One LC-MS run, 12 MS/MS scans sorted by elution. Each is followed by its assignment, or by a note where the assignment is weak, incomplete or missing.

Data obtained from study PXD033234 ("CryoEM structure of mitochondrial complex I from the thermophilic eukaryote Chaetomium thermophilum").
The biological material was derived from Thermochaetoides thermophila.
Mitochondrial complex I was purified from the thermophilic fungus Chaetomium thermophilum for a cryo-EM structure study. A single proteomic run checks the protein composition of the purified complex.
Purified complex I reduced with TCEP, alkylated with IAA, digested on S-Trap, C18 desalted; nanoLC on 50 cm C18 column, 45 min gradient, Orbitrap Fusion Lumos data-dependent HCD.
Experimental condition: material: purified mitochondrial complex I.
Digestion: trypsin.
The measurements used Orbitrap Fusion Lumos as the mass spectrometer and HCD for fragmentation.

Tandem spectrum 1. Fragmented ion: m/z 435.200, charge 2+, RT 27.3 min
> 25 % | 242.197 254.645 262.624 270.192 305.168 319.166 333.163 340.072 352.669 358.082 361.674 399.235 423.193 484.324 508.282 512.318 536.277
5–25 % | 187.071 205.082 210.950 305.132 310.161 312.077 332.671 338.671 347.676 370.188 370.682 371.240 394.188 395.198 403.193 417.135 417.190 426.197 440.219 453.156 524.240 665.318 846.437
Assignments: 361.67 -> b6^2, 333.16 -> b5^2, 358.08 -> y3, 270.19 -> b2, 399.24 -> b3, 242.20 -> a2, 352.67 -> b6-H2O^2, 512.32 -> b4, 340.07 -> y3-H2O, 484.32 -> a4, 187.07 -> y2-H2O, 426.20 -> p-H2O^2, 453.16 -> y4-H2O, 371.24 -> a3, 205.08 -> y2, 665.32 -> b5
Peptide call: RIEIEGE + an aluminium ion in place of three protons (+23.958 Da) (site open)
Confidence in the match: 0.90
Measured neutral mass: 868.385 Da

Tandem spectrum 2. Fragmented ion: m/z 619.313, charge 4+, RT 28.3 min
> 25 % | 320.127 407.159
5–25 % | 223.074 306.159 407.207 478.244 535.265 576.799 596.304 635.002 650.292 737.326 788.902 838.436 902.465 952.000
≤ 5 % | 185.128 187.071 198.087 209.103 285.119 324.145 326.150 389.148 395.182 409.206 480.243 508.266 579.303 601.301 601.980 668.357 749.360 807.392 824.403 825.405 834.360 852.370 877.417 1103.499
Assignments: 576.80 -> y9^2, 635.00 -> y16^3, 788.90 -> y13^2, 838.44 -> y14^2, 902.47 -> y15^2, 952.00 -> y16^2, 601.98 -> y15^3, 187.07 -> b2
Peptide call: DANGNVVQVSTHVPPYHERPTR at M+1
Confidence in the match: 0.60
Lower-ranked matches: DAN[Deamidated]GNVVQVSTHVPPYHERPTR 0.25
Measured neutral mass: 2473.223 Da (M+1 peak)

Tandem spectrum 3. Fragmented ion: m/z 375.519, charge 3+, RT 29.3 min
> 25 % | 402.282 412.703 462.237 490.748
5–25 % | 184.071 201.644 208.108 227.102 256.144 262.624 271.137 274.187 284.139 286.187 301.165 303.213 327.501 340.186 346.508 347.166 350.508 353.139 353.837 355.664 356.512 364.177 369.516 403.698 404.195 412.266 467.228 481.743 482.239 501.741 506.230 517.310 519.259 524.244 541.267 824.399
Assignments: 412.70 -> y6^2, 490.75 -> y8^2, 402.28 -> y3, 462.24 -> y7^2, 303.21 -> y2, 403.70 -> y6-H2O^2, 356.51 -> y9^3, 541.27 -> y4, 369.52 -> p-H2O^3, 256.14 -> int(PW-CO), 364.18 -> y5^2, 201.64 -> y3^2, 404.20 -> y6-NH3^2, 271.14 -> y4^2, 482.24 -> y8-NH3^2, 327.50 -> y8^3, 524.24 -> y4-NH3, 284.14 -> int(PW), 481.74 -> y8-H2O^2, 824.40 -> y6, 286.19 -> y2-NH3, 184.07 -> b3-H2O, 262.62 -> y4-NH3^2, 355.66 -> y5-NH3^2
Peptide call: GSGVPWDVRK plus an aluminium ion in place of three protons (+23.958 Da), site not determined
Confidence in the match: 0.90
Measured neutral mass: 1123.535 Da

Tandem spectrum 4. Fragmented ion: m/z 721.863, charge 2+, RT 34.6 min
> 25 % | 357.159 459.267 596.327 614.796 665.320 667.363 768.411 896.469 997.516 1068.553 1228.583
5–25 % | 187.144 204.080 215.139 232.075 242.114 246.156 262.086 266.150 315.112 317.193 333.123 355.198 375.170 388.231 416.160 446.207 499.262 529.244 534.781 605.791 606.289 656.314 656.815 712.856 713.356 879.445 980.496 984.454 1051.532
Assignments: 997.52 -> y10, 768.41 -> y8, 896.47 -> y9, 1068.55 -> y11, 596.33 -> y6, 667.36 -> y7, 614.80 -> y12^2, 459.27 -> y5, 1228.58 -> y12, 357.16 -> b3-H2O, 665.32 -> y13^2, 713.36 -> p-H2O^2+i, 388.23 -> y4, 333.12 -> int(TC[Carbamidomethyl]A), 187.14 -> a2, 712.86 -> p-H2O^2, 232.08 -> int(C[Carbamidomethyl]A), 317.19 -> y3, 215.14 -> b2, 499.26 -> y10^2, 375.17 -> b3, 879.45 -> y9-NH3, 606.29 -> y12-NH3^2, 315.11 -> int(TC[Carbamidomethyl]A-H2O), 262.09 -> int(TC[Carbamidomethyl]), 605.79 -> y12-H2O^2, 246.16 -> y2, 446.21 -> b4, 204.08 -> int(C[Carbamidomethyl]A-CO), 656.82 -> y13-H2O^2+i, 980.50 -> y10-NH3, 534.78 -> y11^2, 1051.53 -> y11-NH3, 529.24 -> b5-H2O, 984.45 -> b9, 656.31 -> y13-H2O^2
Peptide call: LTC[Carbamidomethyl]ATQTAHAAAAR
Confidence in the match: 0.99
Modifications: carbamidomethylation on C3 | Intensity explained: 96% | Measured neutral mass: 1441.711 Da

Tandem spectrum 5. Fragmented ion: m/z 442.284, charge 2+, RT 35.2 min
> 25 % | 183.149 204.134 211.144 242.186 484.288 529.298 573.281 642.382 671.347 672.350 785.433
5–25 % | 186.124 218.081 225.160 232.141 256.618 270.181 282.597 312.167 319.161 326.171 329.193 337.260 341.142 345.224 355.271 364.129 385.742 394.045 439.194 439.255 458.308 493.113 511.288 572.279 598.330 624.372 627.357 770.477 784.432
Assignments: 529.30 -> y5, 642.38 -> y6, 242.19 -> b2, 204.13 -> y2, 319.16 -> y3, 355.27 -> b3, 326.17 -> int(PLD), 225.16 -> b2-NH3, 624.37 -> y6-H2O, 770.48 -> y7, 439.26 -> int(LPLD), 337.26 -> b3-H2O, 385.74 -> y7^2, 511.29 -> y5-H2O, 186.12 -> y2-H2O
Peptide call: LKLPLDGK
Confidence in the match: 0.99
Modifications: none | Intensity explained: 37% | Measured neutral mass: 882.553 Da

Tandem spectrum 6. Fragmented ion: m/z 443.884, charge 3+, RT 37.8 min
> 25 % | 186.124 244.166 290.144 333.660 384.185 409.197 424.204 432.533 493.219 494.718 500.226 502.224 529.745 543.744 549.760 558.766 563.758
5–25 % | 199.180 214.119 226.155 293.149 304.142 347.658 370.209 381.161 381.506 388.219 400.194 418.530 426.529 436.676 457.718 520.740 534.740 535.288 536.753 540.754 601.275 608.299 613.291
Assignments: 558.77 -> y10^2, 186.12 -> a2, 549.76 -> y10-H2O^2, 502.22 -> y9^2, 493.22 -> y9-H2O^2, 244.17 -> y2, 535.29 -> y5, 608.30 -> y11^2, 214.12 -> b2, 388.22 -> y4, 436.68 -> y8-H2O^2, 226.16 -> y2-H2O, 370.21 -> y4-H2O
Peptide call: NVLIESTFGSPK + a calcium ion in place of two protons (+37.947 Da) (site open)
Confidence in the match: 0.90
Measured neutral mass: 1328.630 Da

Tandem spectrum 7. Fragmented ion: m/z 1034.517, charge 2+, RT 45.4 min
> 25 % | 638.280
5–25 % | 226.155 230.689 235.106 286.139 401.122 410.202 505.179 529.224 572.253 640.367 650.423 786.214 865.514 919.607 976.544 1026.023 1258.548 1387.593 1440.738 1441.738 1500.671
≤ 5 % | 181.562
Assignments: 865.51 -> y9, 1441.74 -> y14+i, 640.37 -> y7, 529.22 -> b6, 1440.74 -> y14, 286.14 -> b3, 410.20 -> int(PAGPS), 976.54 -> y10-H2O
Peptide call: AVDAGDVSDMLEPKPAGPSVL
Confidence in the match: 0.90
Modifications: none | Intensity explained: 31% | Measured neutral mass: 2067.019 Da

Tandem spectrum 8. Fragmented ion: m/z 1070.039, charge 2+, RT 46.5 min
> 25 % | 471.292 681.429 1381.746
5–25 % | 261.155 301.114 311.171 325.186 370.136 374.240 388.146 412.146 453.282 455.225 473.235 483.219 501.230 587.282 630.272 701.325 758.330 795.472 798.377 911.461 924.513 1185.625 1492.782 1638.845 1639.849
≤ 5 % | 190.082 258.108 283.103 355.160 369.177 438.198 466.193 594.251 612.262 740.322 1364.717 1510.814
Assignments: 471.29 -> y5, 1381.75 -> y13, 681.43 -> y7, 261.16 -> y3, 483.22 -> b5-H2O, 301.11 -> b3, 370.14 -> b4-H2O, 795.47 -> y8, 1185.63 -> y11, 388.15 -> b4, 1639.85 -> y15+i, 1638.85 -> y15, 1492.78 -> y14-NH3, 701.33 -> int(PVNFEN), 325.19 -> int(QPV), 473.24 -> a5, 758.33 -> b7, 501.23 -> b5, 374.24 -> y4, 311.17 -> int(PVN), 587.28 -> int(PVNFE), 630.27 -> b6, 924.51 -> y9, 258.11 -> int(EQ), 1364.72 -> y13-NH3, 612.26 -> b6-H2O, 740.32 -> b7-H2O, 355.16 -> int(EQP), 283.10 -> b3-H2O
Peptide call: N[Deamidated]GQSIEQPVNFENPIPLGGK
Confidence in the match: 0.99
Modifications: deamidation on N1 | Intensity explained: 87% | Measured neutral mass: 2138.063 Da

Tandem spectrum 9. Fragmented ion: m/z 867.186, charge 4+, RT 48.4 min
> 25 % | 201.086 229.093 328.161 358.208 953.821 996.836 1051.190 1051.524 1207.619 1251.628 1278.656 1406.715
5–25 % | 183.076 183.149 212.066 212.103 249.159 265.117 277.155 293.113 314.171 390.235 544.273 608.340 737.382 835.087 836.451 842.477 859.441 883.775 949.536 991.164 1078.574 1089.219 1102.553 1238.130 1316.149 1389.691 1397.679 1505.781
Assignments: 953.82 -> y25^3, 1051.52 -> y27^3+i, 358.21 -> y3, 1251.63 -> y22^2, 201.09 -> b2, 1051.19 -> y27^3, 996.84 -> y26^3, 314.17 -> b3, 183.08 -> b2-H2O, 1316.15 -> y23-H2O^2, 883.78 -> y23^3, 859.44 -> y15^2, 544.27 -> y5
Peptide call: EAIYEPIFGIVERDDLTRDSPEVYLGEPNK at M+1
Confidence in the match: 0.90
Modifications: none | Intensity explained: 50% | Measured neutral mass: 3464.715 Da (M+1 peak)

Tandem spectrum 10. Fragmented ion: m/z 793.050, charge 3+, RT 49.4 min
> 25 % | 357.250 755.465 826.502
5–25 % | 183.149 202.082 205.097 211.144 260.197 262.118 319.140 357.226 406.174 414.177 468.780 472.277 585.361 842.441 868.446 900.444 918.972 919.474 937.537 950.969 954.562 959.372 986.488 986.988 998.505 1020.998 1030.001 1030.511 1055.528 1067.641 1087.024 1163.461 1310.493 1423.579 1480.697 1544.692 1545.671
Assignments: 357.25 -> y3, 826.50 -> y8, 755.47 -> y7, 954.56 -> y9, 205.10 -> b2, 585.36 -> y5, 950.97 -> y17^2, 472.28 -> y4, 900.44 -> y16^2, 919.47 -> y17-CH4SO^2+i, 937.54 -> y9-NH3, 211.14 -> int(PL), 202.08 -> int(NS), 1163.46 -> b11, 1030.51 -> y19^2+i, 986.99 -> y18^2+i, 183.15 -> int(PL-CO), 918.97 -> y17-CH4SO^2, 260.20 -> y2, 1310.49 -> b12, 319.14 -> b3, 1030.00 -> y19^2, 1087.02 -> y20^2, 1423.58 -> b13, 262.12 -> int(FN), 986.49 -> y18^2, 406.17 -> b4, 1021.00 -> y19-H2O^2, 1067.64 -> y10, 868.45 -> y16-CH4SO^2, 468.78 -> y9-H2O^2
Peptide call: GFNSATGEYVDM[Oxidation]IQAGILDPLK, carrying a sodium ion in place of a proton (+21.982 Da) at an undetermined site
Confidence in the match: 0.90
Measured neutral mass: 2376.128 Da

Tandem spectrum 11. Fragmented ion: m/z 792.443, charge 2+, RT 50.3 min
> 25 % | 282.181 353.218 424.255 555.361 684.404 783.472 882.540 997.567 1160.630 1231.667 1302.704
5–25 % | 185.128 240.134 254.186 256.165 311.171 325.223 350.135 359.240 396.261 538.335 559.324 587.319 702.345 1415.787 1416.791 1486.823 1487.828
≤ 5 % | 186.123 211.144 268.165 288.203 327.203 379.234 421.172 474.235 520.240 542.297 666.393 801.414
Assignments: 1160.63 -> y10, 997.57 -> y9, 1231.67 -> y11, 282.18 -> b3, 1302.70 -> y12, 555.36 -> y5, 882.54 -> y8, 783.47 -> y7, 353.22 -> b4, 684.40 -> y6, 424.26 -> b5, 1416.79 -> y13+i, 1415.79 -> y13, 396.26 -> a5, 325.22 -> a4, 702.35 -> b7, 256.17 -> int(ALA), 185.13 -> int(AL), 1487.83 -> y14+i, 1486.82 -> y14, 538.34 -> y5-NH3, 587.32 -> b6, 559.32 -> a6, 359.24 -> y3, 254.19 -> a3, 350.14 -> int(AYD), 801.41 -> b8, 268.17 -> int(PVA), 421.17 -> int(AAYD), 288.20 -> y2, 666.39 -> y6-H2O, 327.20 -> int(ALAA)
Peptide call: PALAAYDVVEPVALR
Confidence in the match: 0.99
Modifications: none | Intensity explained: 94% | Measured neutral mass: 1582.871 Da

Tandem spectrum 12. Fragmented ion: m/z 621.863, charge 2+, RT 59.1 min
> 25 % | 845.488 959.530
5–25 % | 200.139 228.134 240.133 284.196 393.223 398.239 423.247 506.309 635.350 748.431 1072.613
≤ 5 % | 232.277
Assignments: 845.49 -> y7, 959.53 -> y8, 423.25 -> y7^2, 635.35 -> y5, 1072.61 -> y9, 228.13 -> int(IN), 284.20 -> b3, 748.43 -> y6, 506.31 -> y4, 398.24 -> b4, 393.22 -> y3, 200.14 -> int(IN-CO)
Peptide call: VAINPLELAFR
Confidence in the match: 0.99
Modifications: none | Intensity explained: 96% | Measured neutral mass: 1241.711 Da